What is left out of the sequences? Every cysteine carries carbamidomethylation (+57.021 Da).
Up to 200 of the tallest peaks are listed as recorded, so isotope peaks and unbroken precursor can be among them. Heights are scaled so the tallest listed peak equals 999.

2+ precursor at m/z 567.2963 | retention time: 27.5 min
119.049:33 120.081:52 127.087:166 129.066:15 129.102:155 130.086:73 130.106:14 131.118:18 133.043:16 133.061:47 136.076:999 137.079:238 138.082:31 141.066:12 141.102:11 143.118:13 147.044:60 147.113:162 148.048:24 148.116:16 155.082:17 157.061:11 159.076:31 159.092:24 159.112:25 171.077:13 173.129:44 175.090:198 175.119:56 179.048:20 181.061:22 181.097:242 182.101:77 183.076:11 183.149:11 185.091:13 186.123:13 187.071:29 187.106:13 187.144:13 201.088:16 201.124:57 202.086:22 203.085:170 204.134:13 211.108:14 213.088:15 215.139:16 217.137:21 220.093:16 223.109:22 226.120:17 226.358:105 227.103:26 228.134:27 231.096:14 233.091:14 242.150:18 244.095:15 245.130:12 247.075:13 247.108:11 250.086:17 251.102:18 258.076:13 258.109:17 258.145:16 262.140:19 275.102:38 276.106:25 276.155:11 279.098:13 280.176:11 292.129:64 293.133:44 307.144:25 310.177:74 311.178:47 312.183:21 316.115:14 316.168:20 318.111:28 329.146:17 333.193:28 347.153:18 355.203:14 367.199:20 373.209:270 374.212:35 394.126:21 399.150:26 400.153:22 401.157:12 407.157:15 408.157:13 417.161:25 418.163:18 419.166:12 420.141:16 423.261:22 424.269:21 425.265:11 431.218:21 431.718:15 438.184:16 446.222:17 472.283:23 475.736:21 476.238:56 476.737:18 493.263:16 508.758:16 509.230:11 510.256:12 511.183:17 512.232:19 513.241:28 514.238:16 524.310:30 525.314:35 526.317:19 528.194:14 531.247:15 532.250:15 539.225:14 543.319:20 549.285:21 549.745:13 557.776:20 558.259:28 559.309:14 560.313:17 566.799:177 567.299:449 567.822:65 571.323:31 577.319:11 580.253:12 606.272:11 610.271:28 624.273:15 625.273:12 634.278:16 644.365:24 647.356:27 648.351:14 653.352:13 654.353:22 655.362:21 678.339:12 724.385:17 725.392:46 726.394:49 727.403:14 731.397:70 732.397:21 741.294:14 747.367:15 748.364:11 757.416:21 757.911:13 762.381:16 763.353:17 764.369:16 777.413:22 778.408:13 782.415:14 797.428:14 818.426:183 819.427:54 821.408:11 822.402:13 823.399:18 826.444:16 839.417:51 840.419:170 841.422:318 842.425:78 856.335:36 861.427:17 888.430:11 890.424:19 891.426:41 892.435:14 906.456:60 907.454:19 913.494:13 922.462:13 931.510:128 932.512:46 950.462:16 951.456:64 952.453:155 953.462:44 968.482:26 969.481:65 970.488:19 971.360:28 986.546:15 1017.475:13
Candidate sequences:
- AMLSSTAVPEK (prob. 99%)
Chemical formula: C48H84N12O17S | Error: -1.6 ppm | Explained intensity: 28% | Bonds covered: 9 of 10 | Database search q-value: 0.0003 | Source protein: Disks large homolog 5 (DLG5, Q8TDM6) | Species: Homo sapiens | Order taken from the database: A1-M2
Matched peaks:
- 567.299: prec²⁺
- 373.209: y3
- 175.090: a2
- 818.426: y8
- 203.085: b2
- 840.419: b9-H2O
- 147.113: y1
- 129.102: y1-H2O
- 931.510: y9
- 130.086: y1-NH3
- 731.397: y7
- 969.481: b10-H2O
- 819.427: y8+i
- 932.512: y9+i
- 374.212: y3+i
- 644.365: y6
- 472.283: y4
- 732.397: y7+i
- 316.168: b3
- 543.319: y5
- 970.488: b10-H2O+i
- 148.116: y1+i
- 258.145: y2-H2O
- 130.106: y1-H2O+i
- 355.203: y3-H2O
- 913.494: y9-H2O
- 276.155: y2
Probable co-eluting peptide: YQDAETLYK [z=2] - b2 292.129, y2 310.177, b3 407.157, y3 423.261, y4 524.310, y5 653.352, y6 724.385, y7 839.417

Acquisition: Species of origin: Homo sapiens. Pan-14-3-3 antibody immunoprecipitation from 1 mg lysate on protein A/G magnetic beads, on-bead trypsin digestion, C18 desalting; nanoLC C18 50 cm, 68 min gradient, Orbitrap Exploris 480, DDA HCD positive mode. Conditions of this sample: strain: MCF7; material: cells; extract: pan-14-3-3 immunoprecipitation. Proteolysis was carried out with trypsin. Mass spectrometer Orbitrap Exploris 480, fragmentation HCD.